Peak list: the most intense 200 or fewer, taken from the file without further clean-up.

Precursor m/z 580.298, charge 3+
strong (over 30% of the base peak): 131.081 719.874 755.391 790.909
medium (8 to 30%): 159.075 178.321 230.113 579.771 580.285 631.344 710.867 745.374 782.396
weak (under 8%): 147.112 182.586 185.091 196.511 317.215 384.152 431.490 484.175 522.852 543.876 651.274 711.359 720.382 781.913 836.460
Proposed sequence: SAAAPRPANGTNGAADAVK, highly likely
Modifications: none | Molecular formula: C71H119N25O26 | Bonds covered: 7 of 18 | From protein: SART-1 protein (FGENESH: predicted gene_16.133, A0A0K3CVB0) | Taxon: Rhodotorula toruloides | Order not fixed by the main ion series: S1-A2, P5-T11, G13-D16, A17-V18
Marked peaks: 147.112 (y1) | 317.215 (y3) | 631.344 (y7) | 745.374 (y8) | 719.874 (y15²⁺) | 755.391 (y16²⁺) | 790.909 (y17²⁺) | 159.075 (b2) | 230.113 (b3) | 710.867 (y15-H2O²⁺) | 711.359 (y15-NH3²⁺) | 781.913 (y17-H2O²⁺) | 782.396 (y17-NH3²⁺) | 131.081 (a2) | 720.382 (y15²⁺ M+1)

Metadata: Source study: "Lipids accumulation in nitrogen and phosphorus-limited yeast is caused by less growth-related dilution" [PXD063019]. Species in the dataset: Yarrowia lipolytica and Rhodotorula toruloides. Sample details: strain: IFO0880; material: cells; method: label-free data-dependent acquisition, Orbitrap Fusion Lumos. Digested with trypsin. Fragmentation | HCD.